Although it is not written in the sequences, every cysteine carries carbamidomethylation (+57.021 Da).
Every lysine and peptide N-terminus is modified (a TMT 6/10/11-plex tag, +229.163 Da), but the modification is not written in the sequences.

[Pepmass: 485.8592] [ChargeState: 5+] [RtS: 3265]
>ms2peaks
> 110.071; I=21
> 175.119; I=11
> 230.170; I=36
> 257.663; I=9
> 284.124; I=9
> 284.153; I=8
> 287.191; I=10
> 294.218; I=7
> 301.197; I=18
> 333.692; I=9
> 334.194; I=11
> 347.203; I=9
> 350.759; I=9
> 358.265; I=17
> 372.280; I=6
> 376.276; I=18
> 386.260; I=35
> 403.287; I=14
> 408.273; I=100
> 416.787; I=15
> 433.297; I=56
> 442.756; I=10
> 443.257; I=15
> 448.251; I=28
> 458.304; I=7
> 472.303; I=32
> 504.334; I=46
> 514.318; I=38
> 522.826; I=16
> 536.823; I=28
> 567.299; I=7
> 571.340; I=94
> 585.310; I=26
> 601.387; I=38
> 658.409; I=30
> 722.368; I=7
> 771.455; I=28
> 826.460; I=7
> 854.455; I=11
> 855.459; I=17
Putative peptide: KLDQEM[Oxidation]EQLNHHTATR, 0.99
Elemental formula: C96[13C]8H171N29[15N]2O33S
Matched intensity: 36%
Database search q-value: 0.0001
Observed mass: 2424.260 Da
Peaks accounted for:
mz,ion
110.071,imm H
175.119,y(1)
230.170,cleaved tag
284.153,y(5)-H2O 2+
294.218,b(1) 2+
347.203,y(3)
350.759,b(2) 2+
408.273,b(3) 2+
448.251,y(4)
472.303,b(4) 2+
536.823,b(5) 2+
567.299,y(5)-H2O
585.310,y(5)
722.368,y(6)

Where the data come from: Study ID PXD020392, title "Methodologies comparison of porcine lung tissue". Source species: Sus scrofa domesticus. Experimental condition: material: lung tissue; tmt mix: control and hydrogen sulfide inhalation lung samples; fraction: fraction 4. Proteolysis: trypsin. Data were collected with HCD fragmentation on Orbitrap Fusion Lumos.